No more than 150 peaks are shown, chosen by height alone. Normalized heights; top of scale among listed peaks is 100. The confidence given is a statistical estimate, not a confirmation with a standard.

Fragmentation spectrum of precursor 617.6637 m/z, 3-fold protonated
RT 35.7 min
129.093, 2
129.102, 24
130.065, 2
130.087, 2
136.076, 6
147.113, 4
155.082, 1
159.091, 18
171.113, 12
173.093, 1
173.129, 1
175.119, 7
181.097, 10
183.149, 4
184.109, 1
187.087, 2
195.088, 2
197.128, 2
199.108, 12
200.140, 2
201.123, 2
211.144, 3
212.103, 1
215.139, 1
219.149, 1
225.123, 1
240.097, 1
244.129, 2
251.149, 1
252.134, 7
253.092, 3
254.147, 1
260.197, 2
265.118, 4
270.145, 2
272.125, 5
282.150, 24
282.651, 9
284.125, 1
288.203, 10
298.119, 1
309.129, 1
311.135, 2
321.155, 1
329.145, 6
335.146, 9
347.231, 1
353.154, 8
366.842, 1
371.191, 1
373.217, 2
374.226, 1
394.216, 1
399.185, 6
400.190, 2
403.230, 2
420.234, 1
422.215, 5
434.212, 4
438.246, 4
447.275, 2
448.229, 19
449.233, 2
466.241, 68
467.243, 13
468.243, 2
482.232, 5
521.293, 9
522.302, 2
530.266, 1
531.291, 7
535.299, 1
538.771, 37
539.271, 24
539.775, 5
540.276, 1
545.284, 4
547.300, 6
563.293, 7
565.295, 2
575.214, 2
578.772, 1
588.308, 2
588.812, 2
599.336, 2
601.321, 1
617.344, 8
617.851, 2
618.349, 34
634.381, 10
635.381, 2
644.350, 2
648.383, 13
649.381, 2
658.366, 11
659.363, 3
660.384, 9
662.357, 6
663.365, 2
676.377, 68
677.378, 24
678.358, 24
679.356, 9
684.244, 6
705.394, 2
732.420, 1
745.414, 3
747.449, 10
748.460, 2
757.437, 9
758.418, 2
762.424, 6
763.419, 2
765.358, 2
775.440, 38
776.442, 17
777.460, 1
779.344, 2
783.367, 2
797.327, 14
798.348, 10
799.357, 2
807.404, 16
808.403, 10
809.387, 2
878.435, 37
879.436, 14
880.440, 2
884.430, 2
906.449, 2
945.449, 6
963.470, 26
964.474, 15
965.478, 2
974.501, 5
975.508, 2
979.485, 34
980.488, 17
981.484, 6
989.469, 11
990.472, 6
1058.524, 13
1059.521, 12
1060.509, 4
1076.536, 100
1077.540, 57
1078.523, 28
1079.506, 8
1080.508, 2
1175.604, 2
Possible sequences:
1. HGGTIPIVPTAEFQDRI, probability 99%
Share of listed intensity explained: 68% | Cleavages seen: 13 of 16 | Source protein: Glutamate dehydrogenase 1, mitochondrial (GLUD1, P00367) | Protein positions: 481-497 | Neutral mass: 1849.969 Da | Stretches of unproven order: H1-G2, G3-T4, R16-I17
Annotation: 1076.54 y9+, 466.24 b5+, 676.38 b7+, 1077.54 y9+ iso1, 775.44 b8+, 538.77 y9++, 878.44 y7+, 979.49 y8+, 678.36 y5+, 539.27 y9++ iso1, 282.15 b6++, 677.38 b7+ iso1, 448.23 b5-H2O+, 980.49 y8+ iso1, 776.44 b8+ iso1, 807.40 y6+, 879.44 y7+ iso1, 467.24 b5+ iso1, 1058.52 y9-H2O+, 648.38 a7+, 1059.52 y9-H2O+ iso1, 171.11 int. PT-CO, 199.11 int. PT, 658.37 b7-H2O+, 288.20 y2+, 181.10 int. PT-H2O, 747.45 a8+, 808.40 y6+ iso1, 282.65 b6++ iso1, 757.44 b8-H2O+, 335.15 b4-H2O+, 679.36 y5+ iso1, 353.15 b4+, 531.29 y4+, 563.29 b6+, 252.13 int. PTA-H2O, 399.19 int. PTAE, 981.48 y8+ iso2, 539.78 y9++ iso2, 183.15 int. IP-CO, 545.28 b6-H2O+, 438.25 a5+, 659.36 b7-H2O+ iso1, 211.14 int. IP, 1175.60 y10+, 195.09 b2+, 649.38 a7+ iso1, 270.15 int. PTA, 468.24 b5+ iso2, 880.44 y7+ iso2, 588.81 y10++ iso1, 449.23 b5-H2O+ iso1, 588.31 y10++, 400.19 int. QDR, 197.13 int. VP, 403.23 y3+, 540.28 y9++ iso3, 535.30 a6+, 155.08 int. TA-H2O, 173.09 int. TA, 215.14 int. TI

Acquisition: The analysed material came from Homo sapiens. Method used for fragmentation: HCD.